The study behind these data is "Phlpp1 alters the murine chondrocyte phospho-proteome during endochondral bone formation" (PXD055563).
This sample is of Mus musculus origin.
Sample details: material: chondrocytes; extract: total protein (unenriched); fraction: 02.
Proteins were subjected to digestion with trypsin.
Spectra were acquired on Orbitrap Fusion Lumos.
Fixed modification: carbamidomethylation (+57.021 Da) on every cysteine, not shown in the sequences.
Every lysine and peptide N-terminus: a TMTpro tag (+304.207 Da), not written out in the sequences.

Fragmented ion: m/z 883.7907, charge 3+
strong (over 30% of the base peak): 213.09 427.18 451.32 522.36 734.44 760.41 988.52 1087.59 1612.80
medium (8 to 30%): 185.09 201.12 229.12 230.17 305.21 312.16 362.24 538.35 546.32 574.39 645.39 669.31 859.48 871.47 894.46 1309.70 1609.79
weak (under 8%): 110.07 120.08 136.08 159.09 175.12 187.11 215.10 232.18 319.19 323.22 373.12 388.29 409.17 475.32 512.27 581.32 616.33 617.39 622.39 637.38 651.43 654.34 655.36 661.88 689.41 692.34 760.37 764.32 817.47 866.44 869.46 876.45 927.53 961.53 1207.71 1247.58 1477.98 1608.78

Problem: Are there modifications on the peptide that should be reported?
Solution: No modifications to list.

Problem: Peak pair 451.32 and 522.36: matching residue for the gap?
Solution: A residue mass of 71.04, that of alanine (A), matches the observed gap of 71.04.

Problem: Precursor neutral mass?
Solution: Result 2648.350 Da; calc: (m/z − 1.00728) × 3.

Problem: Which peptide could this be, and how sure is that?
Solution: GPSVDVEVPDVDLECPDAK [0.99]

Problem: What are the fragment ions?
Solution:
- internal PS, 185.09
- internal SV, 187.11
- internal VE-CO, 201.12
- internal PD, 213.09
- internal VD, 215.10
- internal VE, 229.12
- whole tag, 305.21
- internal VPD, 312.16
- y3²⁺, 319.19
- b1, 362.24
- internal CPD, 373.12
- internal PDVD, 427.18
- y1, 451.32
- y2, 522.36
- b3, 546.32
- a4, 617.39
- y3, 637.38
- b4, 645.39
- internal PDVDLE, 669.31
- y4, 734.44
- b5, 760.41
- b6, 859.48
- y5-H2O, 876.45
- y5, 894.46
- b7, 988.52
- b8, 1087.59